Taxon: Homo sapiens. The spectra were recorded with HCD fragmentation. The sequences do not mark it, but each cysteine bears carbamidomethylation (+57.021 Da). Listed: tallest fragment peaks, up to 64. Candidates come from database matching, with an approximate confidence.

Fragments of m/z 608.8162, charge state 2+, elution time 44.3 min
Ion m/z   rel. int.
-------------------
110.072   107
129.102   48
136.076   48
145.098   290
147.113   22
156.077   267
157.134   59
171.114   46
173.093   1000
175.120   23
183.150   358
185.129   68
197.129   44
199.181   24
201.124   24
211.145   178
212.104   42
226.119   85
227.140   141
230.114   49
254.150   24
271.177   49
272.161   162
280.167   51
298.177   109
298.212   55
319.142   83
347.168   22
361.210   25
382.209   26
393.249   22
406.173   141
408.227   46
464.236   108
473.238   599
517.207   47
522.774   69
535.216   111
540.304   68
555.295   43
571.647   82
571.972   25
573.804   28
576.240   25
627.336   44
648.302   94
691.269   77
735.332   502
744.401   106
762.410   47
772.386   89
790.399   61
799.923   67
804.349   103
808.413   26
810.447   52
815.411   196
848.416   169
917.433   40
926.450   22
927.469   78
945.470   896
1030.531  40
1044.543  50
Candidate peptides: {"TAVPLSLESYH": 0.99}
Modifications: none
Organism: Homo sapiens
Observed mass: 1215.618 Da
Annotation:
156.077  y1
319.142  y2
406.173  y3
535.216  y4
648.302  y5
735.332  y6
848.416  y7
945.470  y8
473.238  y8++
1044.543  y9
522.774  y9++
173.093  b2
272.161  b3
517.207  y4-H2O
927.469  y8-H2O
464.236  y8-H2O++
254.150  b3-H2O
145.098  a2
171.114  AV internal
183.150  PL-CO internal
197.129  VP internal
201.124  LS internal
211.145  PL internal
280.167  PLS-H2O internal
298.177  PLS internal
540.304  PLSLE internal
627.336  PLSLES internal
110.072  imm(H)
136.076  imm(Y)